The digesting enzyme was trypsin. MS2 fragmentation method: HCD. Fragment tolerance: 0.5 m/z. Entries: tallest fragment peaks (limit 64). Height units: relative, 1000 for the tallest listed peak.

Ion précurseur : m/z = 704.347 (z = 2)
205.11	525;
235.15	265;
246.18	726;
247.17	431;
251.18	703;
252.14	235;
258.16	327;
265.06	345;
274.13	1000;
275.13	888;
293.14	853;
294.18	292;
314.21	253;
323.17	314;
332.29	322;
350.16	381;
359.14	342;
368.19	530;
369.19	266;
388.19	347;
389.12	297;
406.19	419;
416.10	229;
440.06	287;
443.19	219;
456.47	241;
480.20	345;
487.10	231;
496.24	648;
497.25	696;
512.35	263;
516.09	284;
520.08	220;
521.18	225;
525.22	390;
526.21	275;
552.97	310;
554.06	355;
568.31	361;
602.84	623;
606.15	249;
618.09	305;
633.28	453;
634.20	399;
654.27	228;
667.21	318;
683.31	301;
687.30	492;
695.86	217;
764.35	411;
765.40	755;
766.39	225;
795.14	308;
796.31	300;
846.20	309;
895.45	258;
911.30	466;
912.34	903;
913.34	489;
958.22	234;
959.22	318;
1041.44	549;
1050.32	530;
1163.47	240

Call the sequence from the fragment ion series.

The 2+ precursor at m/z 704.347 corresponds to a neutral mass of 1406.679 Da.

Here is the y series, read from the C-terminus and starting from water plus a proton (19.018):
y2 246.18: +227.16 = perhaps A + R, or K/Q + V, or L/I + N (order unknown)
y3 359.14: +112.96 = L/I
y4 496.24: +137.10 = H
y5 633.28: +137.04 = H
y6 764.35: +131.07 = M
y7 911.30: +146.95 = F
Between the last y ion and the whole peptide (MH+): 496.39 = a gap, left open

b fragments, read from the N-terminus, starting with one proton (1.007):
b2 205.11: +204.10 = perhaps F + G, or G + M(+15.99) (order unknown)
b3 368.19: +163.08 = Y
b4 497.25: +129.06 = E
b ion 912.34: +415.09 = a gap, left open

Reading, N- to C-terminus: [gap 204.10]YEFMHHL[gap 227.16] (unresolved stretches are given as masses). Leu and Ile weigh the same, so both are written L.

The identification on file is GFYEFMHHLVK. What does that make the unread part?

GF weighs 204.090, for the gap of 204.10.
VK weighs 227.163, for the gap of 227.16.
Its calculated mass is 1406.681 Da, and the precursor gives 1406.679.

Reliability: high
Fragment matches: b7 (912.34), y2 (246.18), b4 (497.25), y4 (496.24), b3 (368.19), b2 (205.11), b7 M+1 (913.34), y7 (911.30), y5 (633.28), y6 (764.35), b3-H2O (350.16), y3 (359.14), y7 2+ (456.47), y8 2+ (521.18)